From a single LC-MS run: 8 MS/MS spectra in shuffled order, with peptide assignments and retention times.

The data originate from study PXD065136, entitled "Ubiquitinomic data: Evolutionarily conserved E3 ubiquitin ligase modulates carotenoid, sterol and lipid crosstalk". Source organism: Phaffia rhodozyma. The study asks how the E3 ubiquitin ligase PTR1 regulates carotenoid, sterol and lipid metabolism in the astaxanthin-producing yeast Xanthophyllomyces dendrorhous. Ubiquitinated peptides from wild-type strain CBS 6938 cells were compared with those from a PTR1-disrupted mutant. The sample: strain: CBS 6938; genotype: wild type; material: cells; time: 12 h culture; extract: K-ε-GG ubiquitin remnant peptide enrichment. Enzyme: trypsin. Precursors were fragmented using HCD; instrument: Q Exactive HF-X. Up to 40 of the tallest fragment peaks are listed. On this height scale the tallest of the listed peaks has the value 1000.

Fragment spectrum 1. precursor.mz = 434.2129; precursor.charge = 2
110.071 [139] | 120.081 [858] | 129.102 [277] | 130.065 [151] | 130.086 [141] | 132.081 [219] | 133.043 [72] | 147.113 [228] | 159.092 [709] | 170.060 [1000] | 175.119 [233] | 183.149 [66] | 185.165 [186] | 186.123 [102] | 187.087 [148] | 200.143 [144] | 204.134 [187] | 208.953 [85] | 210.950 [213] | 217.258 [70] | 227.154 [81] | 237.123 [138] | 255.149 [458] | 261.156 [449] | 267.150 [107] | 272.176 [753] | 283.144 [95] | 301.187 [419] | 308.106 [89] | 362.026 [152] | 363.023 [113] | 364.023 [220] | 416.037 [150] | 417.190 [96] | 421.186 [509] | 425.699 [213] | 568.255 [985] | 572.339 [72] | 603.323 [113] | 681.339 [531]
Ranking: {"WIFC(+57.02)GGK": "firm"}
Peaks accounted for: [(120.081, "immonium F"), (129.102, "y(1)-H2O+"), (130.086, "y(1)-NH3+"), (133.043, "immonium C(cam)"), (147.113, "y(1)+"), (159.092, "immonium W"), (186.123, "y(2)-H2O+"), (204.134, "y(2)+"), (261.156, "y(3)+"), (272.176, "a(2)+"), (308.106, "FC(+57.02) internal"), (421.186, "y(4)+"), (425.699, "p-NH3++"), (568.255, "y(5)+"), (681.339, "y(6)+")]
Recorded at 61.2 min

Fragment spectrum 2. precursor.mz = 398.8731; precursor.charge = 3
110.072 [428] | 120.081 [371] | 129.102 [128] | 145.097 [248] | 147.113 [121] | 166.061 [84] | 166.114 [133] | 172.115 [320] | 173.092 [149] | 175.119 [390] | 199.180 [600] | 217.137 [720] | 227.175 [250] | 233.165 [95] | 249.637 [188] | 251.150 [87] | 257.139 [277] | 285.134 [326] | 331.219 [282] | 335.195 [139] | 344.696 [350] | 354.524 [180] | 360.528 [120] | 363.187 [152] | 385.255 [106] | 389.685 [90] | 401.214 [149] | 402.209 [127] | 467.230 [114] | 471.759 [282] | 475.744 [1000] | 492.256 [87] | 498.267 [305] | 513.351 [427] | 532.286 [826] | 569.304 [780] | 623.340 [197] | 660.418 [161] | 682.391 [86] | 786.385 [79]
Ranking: {"MLFDK(+114.04)DRR": "firm"}
Peaks accounted for: [(120.081, "immonium F"), (166.114, "y(2)++"), (175.119, "y(1)+"), (217.137, "a(2)+"), (331.219, "y(2)+"), (344.696, "y(4)++"), (402.209, "y(5)++"), (467.230, "y(6)-NH3++"), (475.744, "y(6)++"), (532.286, "y(7)++"), (786.385, "y(5)-NH3+")]
Recorded at 28.8 min

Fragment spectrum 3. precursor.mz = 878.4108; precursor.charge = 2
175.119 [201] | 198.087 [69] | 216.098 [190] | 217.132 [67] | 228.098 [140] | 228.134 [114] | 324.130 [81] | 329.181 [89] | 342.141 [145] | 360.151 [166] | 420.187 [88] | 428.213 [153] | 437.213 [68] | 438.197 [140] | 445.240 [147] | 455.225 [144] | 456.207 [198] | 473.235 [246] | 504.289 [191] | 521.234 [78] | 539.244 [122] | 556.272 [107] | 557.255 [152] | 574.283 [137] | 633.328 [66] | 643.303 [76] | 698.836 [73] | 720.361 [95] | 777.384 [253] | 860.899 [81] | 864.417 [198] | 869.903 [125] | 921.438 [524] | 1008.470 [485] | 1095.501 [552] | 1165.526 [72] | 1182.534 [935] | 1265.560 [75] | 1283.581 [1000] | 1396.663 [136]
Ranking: {"GSTNLTSSSGSGSESK(+114.04)R": "firm"}
Peaks accounted for: [(175.119, "y(1)+"), (198.087, "TN-H2O internal"), (216.098, "TN internal"), (228.098, "b(3)-H2O+"), (228.134, "NL internal"), (329.181, "TNL internal"), (342.141, "b(4)-H2O+"), (360.151, "b(4)+"), (445.240, "a(5)+"), (455.225, "b(5)-H2O+"), (456.207, "b(5)-NH3+"), (473.235, "b(5)+"), (504.289, "y(3)+"), (539.244, "y(10)-H2O++"), (556.272, "b(6)-H2O+"), (557.255, "b(6)-NH3+"), (574.283, "b(6)+"), (633.328, "y(4)+"), (643.303, "b(7)-H2O+"), (698.836, "y(13)++"), (720.361, "y(5)+"), (777.384, "y(6)+"), (864.417, "y(7)+"), (869.903, "p-NH3++"), (921.438, "y(8)+"), (1008.470, "y(9)+"), (1095.501, "y(10)+"), (1182.534, "y(11)+"), (1265.560, "y(12)-H2O+"), (1283.581, "y(12)+"), (1396.663, "y(13)+")]
Recorded at 11.3 min

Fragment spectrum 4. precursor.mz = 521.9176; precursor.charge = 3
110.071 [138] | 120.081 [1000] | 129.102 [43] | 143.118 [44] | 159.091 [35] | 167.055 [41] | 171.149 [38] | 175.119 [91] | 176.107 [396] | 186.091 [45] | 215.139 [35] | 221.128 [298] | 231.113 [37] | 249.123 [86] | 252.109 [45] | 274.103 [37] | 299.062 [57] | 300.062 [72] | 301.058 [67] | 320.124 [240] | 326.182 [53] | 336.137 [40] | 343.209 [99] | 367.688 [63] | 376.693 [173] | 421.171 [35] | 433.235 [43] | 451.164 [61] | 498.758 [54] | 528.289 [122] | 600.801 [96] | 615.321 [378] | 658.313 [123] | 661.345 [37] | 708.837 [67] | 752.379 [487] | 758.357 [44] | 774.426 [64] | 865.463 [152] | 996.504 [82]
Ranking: {"FTDGFMIHSGQPAR": "firm"}
Peaks accounted for: [(110.071, "immonium H"), (120.081, "immonium F"), (175.119, "y(1)+"), (221.128, "a(2)+"), (231.113, "b(2)-H2O+"), (249.123, "b(2)+"), (274.103, "TDG internal"), (320.124, "DGF internal"), (326.182, "y(3)-NH3+"), (336.137, "GFM internal"), (343.209, "y(3)+"), (367.688, "y(7)-H2O++"), (376.693, "y(7)++"), (421.171, "b(4)+"), (433.235, "y(8)++"), (451.164, "DGFM internal"), (498.758, "y(9)++"), (528.289, "y(5)+"), (600.801, "y(11)++"), (615.321, "y(6)+"), (658.313, "y(12)++"), (708.837, "y(13)++"), (752.379, "y(7)+"), (865.463, "y(8)+"), (996.504, "y(9)+")]
Recorded at 57.5 min

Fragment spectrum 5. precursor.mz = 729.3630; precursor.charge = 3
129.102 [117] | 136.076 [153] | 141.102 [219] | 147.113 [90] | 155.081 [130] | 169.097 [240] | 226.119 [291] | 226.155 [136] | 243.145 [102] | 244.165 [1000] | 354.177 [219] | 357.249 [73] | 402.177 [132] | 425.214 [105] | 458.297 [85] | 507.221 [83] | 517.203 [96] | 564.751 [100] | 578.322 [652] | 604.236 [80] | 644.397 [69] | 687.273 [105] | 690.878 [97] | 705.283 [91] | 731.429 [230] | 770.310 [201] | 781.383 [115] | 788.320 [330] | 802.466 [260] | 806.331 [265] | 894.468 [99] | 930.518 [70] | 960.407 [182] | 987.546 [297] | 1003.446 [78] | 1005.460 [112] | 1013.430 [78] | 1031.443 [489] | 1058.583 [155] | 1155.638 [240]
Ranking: {"TYHDSTTPGAPAGQASSVTIPK": "firm"}
Peaks accounted for: [(129.102, "y(1)-H2O+"), (136.076, "immonium Y"), (141.102, "AP-CO internal"), (147.113, "y(1)+"), (155.081, "PG internal"), (169.097, "AP internal"), (226.119, "PGA internal"), (226.155, "y(2)-H2O+"), (244.165, "y(2)+"), (354.177, "PAGQ internal"), (357.249, "y(3)+"), (402.177, "b(3)+"), (425.214, "PAGQA internal"), (458.297, "y(4)+"), (507.221, "b(10)-H2O++"), (517.203, "b(4)+"), (564.751, "b(11)++"), (578.322, "y(12)++"), (604.236, "b(5)+"), (644.397, "y(6)+"), (687.273, "b(6)-H2O+"), (690.878, "y(15)++"), (705.283, "b(6)+"), (731.429, "y(7)+"), (788.320, "b(7)-H2O+"), (802.466, "y(8)+"), (806.331, "b(7)+"), (930.518, "y(9)+"), (960.407, "b(9)+"), (987.546, "y(10)+"), (1003.446, "a(10)+"), (1013.430, "b(10)-H2O+"), (1031.443, "b(10)+"), (1058.583, "y(11)+"), (1155.638, "y(12)+")]
Recorded at 48.0 min

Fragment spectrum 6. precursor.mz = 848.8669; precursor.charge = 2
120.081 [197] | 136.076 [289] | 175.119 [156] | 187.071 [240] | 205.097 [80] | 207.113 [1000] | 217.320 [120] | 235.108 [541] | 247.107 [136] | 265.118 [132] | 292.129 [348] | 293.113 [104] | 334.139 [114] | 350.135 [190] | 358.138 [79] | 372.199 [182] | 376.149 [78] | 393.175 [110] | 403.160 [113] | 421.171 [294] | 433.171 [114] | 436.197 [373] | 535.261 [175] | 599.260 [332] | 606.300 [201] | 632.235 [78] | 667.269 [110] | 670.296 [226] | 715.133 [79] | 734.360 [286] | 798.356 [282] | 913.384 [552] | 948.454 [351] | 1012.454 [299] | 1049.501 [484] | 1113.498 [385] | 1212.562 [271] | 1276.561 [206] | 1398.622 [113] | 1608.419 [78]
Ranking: {"SFGEYTVDQAYGGM(+15.99)R": "firm"}
Peaks accounted for: [(120.081, "immonium F"), (136.076, "immonium Y"), (175.119, "y(1)+"), (187.071, "GE internal"), (205.097, "FG internal"), (207.113, "a(2)+"), (235.108, "b(2)+"), (247.107, "YT-H2O internal"), (265.118, "YT internal"), (292.129, "b(3)+"), (293.113, "EY internal"), (334.139, "FGE internal"), (350.135, "GEY internal"), (372.199, "y(4)-CH4SO+"), (393.175, "a(4)+"), (403.160, "b(4)-H2O+"), (421.171, "b(4)+"), (436.197, "y(4)+"), (535.261, "y(5)-CH4SO+"), (599.260, "y(5)+"), (606.300, "y(6)-CH4SO+"), (667.269, "b(6)-H2O+"), (670.296, "y(6)+"), (734.360, "y(7)-CH4SO+"), (798.356, "y(7)+"), (913.384, "y(8)+"), (948.454, "y(9)-CH4SO+"), (1012.454, "y(9)+"), (1049.501, "y(10)-CH4SO+"), (1113.498, "y(10)+"), (1212.562, "y(11)-CH4SO+"), (1276.561, "y(11)+"), (1398.622, "y(13)-CH4SO+")]
Recorded at 64.2 min

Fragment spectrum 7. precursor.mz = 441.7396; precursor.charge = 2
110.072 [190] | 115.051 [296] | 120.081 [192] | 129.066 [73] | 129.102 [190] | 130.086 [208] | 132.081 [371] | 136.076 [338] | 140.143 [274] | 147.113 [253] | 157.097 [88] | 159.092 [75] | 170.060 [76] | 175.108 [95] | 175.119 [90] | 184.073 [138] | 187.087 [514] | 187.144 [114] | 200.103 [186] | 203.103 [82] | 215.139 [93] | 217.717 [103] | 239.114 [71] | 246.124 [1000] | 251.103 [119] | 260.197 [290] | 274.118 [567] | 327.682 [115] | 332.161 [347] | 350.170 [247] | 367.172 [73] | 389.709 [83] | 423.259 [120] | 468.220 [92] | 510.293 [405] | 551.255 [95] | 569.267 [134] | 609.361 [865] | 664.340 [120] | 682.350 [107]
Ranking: {"SWVSYLK": "firm"}
Peaks accounted for: [(129.102, "y(1)-H2O+"), (130.086, "y(1)-NH3+"), (136.076, "immonium Y"), (147.113, "y(1)+"), (159.092, "immonium W"), (246.124, "a(2)+"), (251.103, "SY internal"), (260.197, "y(2)+"), (274.118, "b(2)+"), (332.161, "VSY-H2O internal"), (350.170, "VSY internal"), (389.709, "y(6)-NH3++"), (423.259, "y(3)+"), (510.293, "y(4)+"), (609.361, "y(5)+")]
Recorded at 76.3 min

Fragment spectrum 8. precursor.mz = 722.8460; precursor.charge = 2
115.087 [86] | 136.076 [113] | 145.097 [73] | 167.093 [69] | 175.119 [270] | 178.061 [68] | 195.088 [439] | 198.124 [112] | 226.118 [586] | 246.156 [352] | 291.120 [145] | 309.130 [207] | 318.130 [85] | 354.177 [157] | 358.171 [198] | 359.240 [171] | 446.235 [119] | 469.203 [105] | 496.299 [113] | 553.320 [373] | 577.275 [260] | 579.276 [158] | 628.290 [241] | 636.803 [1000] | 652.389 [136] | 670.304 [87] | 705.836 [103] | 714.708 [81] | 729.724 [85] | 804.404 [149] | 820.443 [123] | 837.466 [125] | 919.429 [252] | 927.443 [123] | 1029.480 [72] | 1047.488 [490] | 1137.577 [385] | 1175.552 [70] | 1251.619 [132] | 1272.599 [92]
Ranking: {"TAPQQDNIMAEAR": "firm"}
Peaks accounted for: [(145.097, "a(2)+"), (175.119, "y(1)+"), (198.124, "PQ-CO internal"), (226.118, "PQ internal"), (246.156, "y(2)+"), (354.177, "PQQ internal"), (358.171, "y(3)-NH3+"), (446.235, "y(4)+"), (469.203, "PQQD internal"), (577.275, "y(5)+"), (579.276, "y(10)-H2O++"), (628.290, "y(11)-NH3++"), (636.803, "y(11)++"), (804.404, "y(7)+"), (919.429, "y(8)+"), (1029.480, "y(9)-H2O+"), (1047.488, "y(9)+"), (1175.552, "y(10)+"), (1272.599, "y(11)+")]
Probably co-isolated: GHNPISGISSEGYK (2+, m/z 723.35): b(2)+ 195.088, b(3)+ 309.130, y(6)+ 670.304, y(9)+ 927.443, y(11)+ 1137.577, y(12)+ 1251.619
Recorded at 42.3 min